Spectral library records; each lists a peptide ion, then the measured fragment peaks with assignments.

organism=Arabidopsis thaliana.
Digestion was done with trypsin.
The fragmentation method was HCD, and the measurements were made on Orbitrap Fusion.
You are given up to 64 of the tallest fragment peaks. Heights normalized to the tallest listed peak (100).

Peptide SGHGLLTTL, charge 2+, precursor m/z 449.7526
86.096(100)[Imm-L/I]  87.055(4)  104.052(7)  110.071(27)[Imm-H]  132.101(60)[y1]  133.031(7)  139.086(4)  150.058(15)  157.096(4)  169.133(4)
175.107(6)[internal-TT-CO]  181.633(5)  185.091(7)[internal-TT-H2O]  187.144(8)  195.087(11)[internal-GH]  203.102(7)[internal-TT]  215.138(13)[y2-H2O]  233.149(47)[y2]  246.649(3)  251.150(3)
254.125(3)[a3]  264.109(9)[b3-H2O]  269.161(9)  272.160(6)  282.119(18)[b3]  290.163(3)  298.176(18)  308.172(6)[internal-HGL]  310.679(4)  311.145(3)[a4]
324.677(4)[b7-H2O 2+]  339.140(32)[b4]  339.187(3)  359.716(9)  361.205(5)  375.203(5)[b8-H2O 2+]  388.226(3)  407.201(3)  421.255(6)[internal-HGLL]  424.230(22)[a5]
431.742(8)  434.213(5)[b5-H2O]  452.225(55)[b5]  478.278(3)  480.217(3)  504.293(5)  508.251(4)  520.282(3)  535.261(9)  537.313(12)[a6]
547.297(9)[b6-H2O]  553.273(8)  565.309(36)[b6]  619.285(3)  622.332(3)  630.338(5)  636.309(9)  638.361(4)[a7]  648.346(27)[b7-H2O]  654.320(4)
666.355(9)[b7]  705.372(3)  731.382(9)  749.395(8)[b8-H2O]
Match confidence: near certain, 99%

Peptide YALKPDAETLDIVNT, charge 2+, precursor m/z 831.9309
129.101(26)  130.049(6)  136.075(14)[Imm-Y]  143.117(9)  181.627(11)  199.071(6)  199.108(5)  200.054(4)  201.123(8)[internal-LD-CO]  207.112(15)[a2]
214.118(12)[internal-VN]  215.138(5)[internal-TL]  216.097(41)[y2-H2O]  217.081(45)[y2-NH3]  229.117(9)[internal-LD]  234.108(22)[y2]  235.107(32)[b2]  242.185(14)[internal-LK]  284.124(4)[internal-PDA]  315.165(15)[y3-H2O]
316.150(10)[y3-NH3]  328.185(4)[internal-DIV]  330.165(15)[internal-TLD]  333.176(4)[y3]  348.191(10)[b3]  367.233(7)  413.165(12)[internal-PDAE]  429.161(6)  476.285(5)[b4]  486.244(12)[b9-H2O 2+]
495.248(11)[b9 2+]  496.203(5)  514.213(6)[internal-PDAET]  542.787(6)[b10-H2O 2+]  600.299(9)[b11-H2O 2+]  609.302(39)[b11 2+]  627.307(10)  628.321(5)  634.317(6)  634.817(19)
688.364(5)[b6]  724.313(7)  742.324(40)  755.390(7)  759.400(6)[b7]  855.404(9)  870.417(12)  888.442(25)[b8]  954.482(9)  971.483(13)[b9-H2O]
983.502(22)  989.490(22)[b9]  1054.542(6)  1069.520(6)  1082.553(5)  1102.573(8)[b10]  1171.581(4)  1199.607(4)  1217.601(100)[b11]  1250.612(6)
1267.635(7)  1268.627(22)  1330.686(20)[b12]  1429.754(10)[b13]
Match confidence: near certain, 99%

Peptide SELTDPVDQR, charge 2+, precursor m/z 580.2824
86.096(13)[Imm-L/I]  136.075(22)  143.118(47)  147.113(3)  171.076(6)  171.112(12)  175.119(7)[y1]  181.631(5)  187.107(33)[internal-VD-CO]  187.144(5)[internal-LT-CO]
189.087(27)[a2]  192.077(3)  197.128(3)[internal-PV]  213.087(4)[internal-DP]  215.102(12)[internal-VD]  215.139(6)[internal-LT]  217.082(60)[b2]  265.116(4)  286.145(3)  292.130(9)
303.178(34)[y2]  307.666(7)[y5 2+]  312.155(9)[b3-H2O]  318.053(9)  330.166(15)[b3]  331.197(22)  402.236(9)  413.202(5)[b4-H2O]  418.203(4)[y3]  427.182(5)[internal-DPVD]
430.677(6)  431.215(5)[b4]  476.260(6)  491.238(4)  509.250(5)  567.239(5)  572.340(9)  607.159(5)  614.325(100)[y5]  643.375(7)
644.379(11)  673.422(5)  684.317(3)  696.279(6)  697.281(7)  714.410(5)  715.285(5)  715.421(7)  716.292(6)  729.353(23)[y6]
760.452(4)  816.459(9)  826.320(7)  830.398(35)[y7]  859.340(4)  860.344(15)  915.446(4)  927.499(4)  943.482(19)[y8]  944.497(5)
945.504(11)  988.374(3)  989.383(20)  989.566(6)
Match confidence: near certain, 99%